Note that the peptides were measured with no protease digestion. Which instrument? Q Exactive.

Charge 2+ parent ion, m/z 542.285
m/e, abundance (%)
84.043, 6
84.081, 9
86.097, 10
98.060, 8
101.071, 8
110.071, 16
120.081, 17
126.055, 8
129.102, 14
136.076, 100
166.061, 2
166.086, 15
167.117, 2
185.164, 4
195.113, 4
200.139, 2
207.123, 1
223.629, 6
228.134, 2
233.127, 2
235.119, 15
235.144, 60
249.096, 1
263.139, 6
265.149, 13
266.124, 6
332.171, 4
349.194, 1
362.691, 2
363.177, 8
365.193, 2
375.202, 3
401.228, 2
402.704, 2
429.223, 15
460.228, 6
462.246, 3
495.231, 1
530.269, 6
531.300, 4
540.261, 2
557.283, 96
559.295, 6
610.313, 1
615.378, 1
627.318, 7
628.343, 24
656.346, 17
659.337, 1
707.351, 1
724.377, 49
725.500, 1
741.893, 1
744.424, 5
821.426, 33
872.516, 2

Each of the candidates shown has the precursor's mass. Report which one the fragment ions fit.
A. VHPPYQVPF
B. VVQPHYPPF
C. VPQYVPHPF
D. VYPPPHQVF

Select D (VYPPPHQVF).

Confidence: 99%
Fragment matches:
84.043  imm(Q-NH3)
101.071  imm(Q)
110.071  imm(H)
120.081  imm(F)
136.076  imm(Y)
166.086  y1
167.117  int(PP-CO)
195.113  int(PP)
200.139  int(QV-CO)
207.123  int(PH-CO)
228.134  int(QV)
235.119  int(PH)
235.144  a2
263.139  b2
266.124  int(HQ)
332.171  int(PPH)
362.691  y6^2
363.177  int(PHQ)
365.193  int(HQV)
375.202  y3-H2O
402.704  y7-NH3^2
429.223  int(PPPH)
460.228  int(PPHQ)
462.246  int(PHQV)
530.269  y4
557.283  int(PPPHQ)
559.295  int(PPHQV)
627.318  y5
656.346  int(PPPHQV)
707.351  y6-NH3
724.377  y6
821.426  y7